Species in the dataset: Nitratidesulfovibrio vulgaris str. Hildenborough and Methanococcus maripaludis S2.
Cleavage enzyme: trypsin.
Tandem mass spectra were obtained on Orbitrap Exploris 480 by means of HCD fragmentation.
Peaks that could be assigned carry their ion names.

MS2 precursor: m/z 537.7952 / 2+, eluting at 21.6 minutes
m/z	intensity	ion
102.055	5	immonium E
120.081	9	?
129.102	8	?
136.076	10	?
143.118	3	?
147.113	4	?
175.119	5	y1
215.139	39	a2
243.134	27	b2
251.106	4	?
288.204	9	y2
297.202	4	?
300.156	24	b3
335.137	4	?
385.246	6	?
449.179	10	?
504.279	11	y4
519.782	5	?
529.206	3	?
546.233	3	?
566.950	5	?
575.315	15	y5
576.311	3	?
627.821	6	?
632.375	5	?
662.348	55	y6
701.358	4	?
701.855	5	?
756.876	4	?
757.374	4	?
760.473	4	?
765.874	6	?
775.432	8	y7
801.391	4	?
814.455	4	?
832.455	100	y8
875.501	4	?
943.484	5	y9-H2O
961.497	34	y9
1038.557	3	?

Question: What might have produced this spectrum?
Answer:
- IEGLSASEIR: 99%
Likely co-fragmented peptide: NGYNPAEFSEYDKSRLEK/4 at m/z 537.51, with 147.113 -> y1, 335.137 -> b3, 449.179 -> b4, 546.233 -> b5, 632.375 -> y5, 760.473 -> y6, 875.501 -> y7, 1038.557 -> y8